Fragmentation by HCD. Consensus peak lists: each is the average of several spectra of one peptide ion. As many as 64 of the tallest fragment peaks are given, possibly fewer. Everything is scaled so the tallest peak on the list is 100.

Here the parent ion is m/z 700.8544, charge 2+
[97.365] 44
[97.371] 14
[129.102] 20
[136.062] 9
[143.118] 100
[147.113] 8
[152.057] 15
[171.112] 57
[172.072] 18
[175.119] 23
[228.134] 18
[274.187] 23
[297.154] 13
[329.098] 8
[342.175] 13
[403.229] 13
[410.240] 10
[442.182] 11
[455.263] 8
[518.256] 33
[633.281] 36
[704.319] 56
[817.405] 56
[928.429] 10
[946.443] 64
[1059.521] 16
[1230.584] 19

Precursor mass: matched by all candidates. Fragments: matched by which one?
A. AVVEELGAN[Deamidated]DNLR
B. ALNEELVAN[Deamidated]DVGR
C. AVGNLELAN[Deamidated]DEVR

Candidate C, AVGNLELAN[Deamidated]DEVR. Matches (b and y ions) = 3 for A, 1 for B and 14 for C.

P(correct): 0.99
Peaks accounted for: 143.12 = a2, 171.11 = b2, 172.07 = int. GN, 175.12 = y1, 228.13 = b3, 274.19 = y2, 342.18 = b4, 403.23 = y3, 455.26 = b5, 518.26 = y4, 633.28 = y5, 704.32 = y6, 817.41 = y7, 928.43 = y8-H2O, 946.44 = y8, 1059.52 = y9, 1230.58 = y11